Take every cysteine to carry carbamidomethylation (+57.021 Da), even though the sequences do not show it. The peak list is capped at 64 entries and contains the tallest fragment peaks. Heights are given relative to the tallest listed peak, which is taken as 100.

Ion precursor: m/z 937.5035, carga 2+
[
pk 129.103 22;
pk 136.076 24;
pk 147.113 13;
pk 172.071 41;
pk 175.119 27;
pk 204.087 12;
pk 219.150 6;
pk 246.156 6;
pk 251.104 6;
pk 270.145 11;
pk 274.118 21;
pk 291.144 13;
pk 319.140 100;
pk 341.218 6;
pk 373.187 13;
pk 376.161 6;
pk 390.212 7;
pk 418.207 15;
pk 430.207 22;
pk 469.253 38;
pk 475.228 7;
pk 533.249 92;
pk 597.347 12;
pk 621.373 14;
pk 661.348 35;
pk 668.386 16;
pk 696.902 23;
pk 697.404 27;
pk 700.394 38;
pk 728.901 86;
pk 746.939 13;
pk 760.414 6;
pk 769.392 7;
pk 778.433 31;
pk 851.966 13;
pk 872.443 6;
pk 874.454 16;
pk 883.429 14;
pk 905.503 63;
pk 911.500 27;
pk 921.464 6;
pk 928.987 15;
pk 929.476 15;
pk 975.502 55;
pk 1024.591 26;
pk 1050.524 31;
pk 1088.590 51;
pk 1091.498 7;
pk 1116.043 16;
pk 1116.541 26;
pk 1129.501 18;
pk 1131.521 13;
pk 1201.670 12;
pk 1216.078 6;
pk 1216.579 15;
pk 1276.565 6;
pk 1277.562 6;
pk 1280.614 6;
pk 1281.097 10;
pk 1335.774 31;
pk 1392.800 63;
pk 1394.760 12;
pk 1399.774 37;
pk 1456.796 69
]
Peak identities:
172.071 b2
175.119 y1
291.144 a3
319.140 b3
390.212 a4
418.207 b4
469.253 y4-CH4SO
475.228 b5
533.249 y4
597.347 y5-CH4SO
661.348 y5
668.386 y12-CH4SO++
696.902 y13-CH4SO++
697.404 y13-CH4SO++ M+1
700.394 y12++
728.901 y13++
760.414 y6
769.392 b8-NH3
778.433 y14++
851.966 y15++
874.454 y7
905.503 p-CH4SO++
911.500 y8-CH4SO
928.987 p-NH3++
975.502 y8
1024.591 y9-CH4SO
1088.590 y9
1201.670 y10
1335.774 y12-CH4SO
1392.800 y13-CH4SO
1399.774 y12
1456.796 y13
Possible sequences:
* GNFVGPTIITNVKPNM[+15.9949]R, probability 99%
PTMs: oxidation on M16 | Intensity explained: 73% | Backbone bonds with an ion: 12 of 16 | Observed mass: 1872.992 Da | Order taken from the database: G1-N2, P6-T7, P14-M16

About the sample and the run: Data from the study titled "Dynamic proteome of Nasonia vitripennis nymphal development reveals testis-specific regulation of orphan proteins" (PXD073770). Taxon: Nasonia vitripennis. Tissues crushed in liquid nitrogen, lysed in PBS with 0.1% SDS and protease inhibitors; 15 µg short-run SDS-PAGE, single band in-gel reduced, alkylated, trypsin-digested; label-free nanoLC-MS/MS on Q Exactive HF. Proteolytic enzyme: trypsin. The experiment used Q Exactive HF as its mass spectrometer.